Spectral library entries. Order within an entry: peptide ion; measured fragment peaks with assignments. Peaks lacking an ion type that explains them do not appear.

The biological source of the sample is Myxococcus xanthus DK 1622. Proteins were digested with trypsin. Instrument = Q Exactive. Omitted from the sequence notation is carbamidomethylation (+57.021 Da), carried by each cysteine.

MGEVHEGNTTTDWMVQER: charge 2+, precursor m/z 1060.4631
175.119 300 y1
189.069 155 b2
237.134 63 internal VH
239.114 63 internal HE-28
267.108 195 internal HE
304.161 57 y2
318.112 393 b3
366.175 81 internal EVH
432.220 286 y3
526.242 324 a5
531.287 83 y4
554.240 617 b5
662.327 84 y5
683.283 638 b6
740.296 80 b7
848.408 640 y6
852.373 607 y14(2+)
854.343 65 b8
901.906 60 y15(2+)
963.431 60 y7
966.438 57 y16(2+)
1051.460 209 prec-18(2+)
1064.487 228 y8
1165.534 221 y9
1266.580 233 y10
1272.518 262 b12
1380.613 228 y11
1420.625 61 y12-17
1437.634 999 y12
1458.593 92 b13
1549.660 60 y13-17
1566.689 838 y13
1703.734 290 y14
Probability correct: 99%

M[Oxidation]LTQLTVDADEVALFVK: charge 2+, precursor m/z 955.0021
147.113 173 y1
197.128 274 b2-64
230.114 385 internal TQ
233.132 831 a2
246.182 144 y2
261.127 999 b2
298.175 161 b3-64
325.186 130 internal LTQ-18
334.177 151 a3
343.197 162 internal LTQ
344.164 197 b3-18
362.173 339 b3
393.250 304 y3
426.235 152 b4-64
472.223 76 b4-18
490.232 228 b4
506.336 192 y4
539.319 135 b5-64
577.372 210 y5
603.318 199 b5
676.441 77 y6
686.353 73 b6-18
805.475 65 y7
920.508 164 y8
991.542 213 y9
1106.571 539 y10
1205.636 329 y11
1306.690 810 y12
1419.783 338 y13
1530.795 66 y14-17
1547.824 157 y14
1648.871 200 y15
Probability correct: 99%

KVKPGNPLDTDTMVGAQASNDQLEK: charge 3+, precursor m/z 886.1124
228.171 142 b2
257.123 115 internal GAQ
258.145 117 y2-18
269.124 168 internal PGN
517.300 194 y4
583.316 180 b11(2+)
594.287 149 internal PGNPLD
624.379 136 b6
632.323 123 y5
699.356 217 b13(2+)
746.363 142 y6
748.895 260 b14(2+)
812.923 189 b16(2+)
833.398 487 y7
876.945 245 b17(2+)
904.436 672 y8
949.540 204 b9
1015.467 233 y9-17
1032.497 299 y9
1103.528 247 y10
1160.553 999 y11
1165.619 127 b11
1259.626 365 y12
1390.655 112 y13
1397.710 122 b13
1491.697 138 y14
1496.767 116 b14
Probability correct: 99%

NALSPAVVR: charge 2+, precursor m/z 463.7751
70.066 581 P immonium
72.082 448 V immonium
86.097 999 L/I immonium
87.056 73 a1
158.092 516 a2
173.129 81 internal LS-28
175.119 271 y1
186.087 384 b2
201.124 92 internal LS
271.176 157 y5(2+)
282.144 86 b3-17
299.172 221 b3
541.346 328 y5
628.378 465 y6
741.462 280 y7
Probability correct: 99%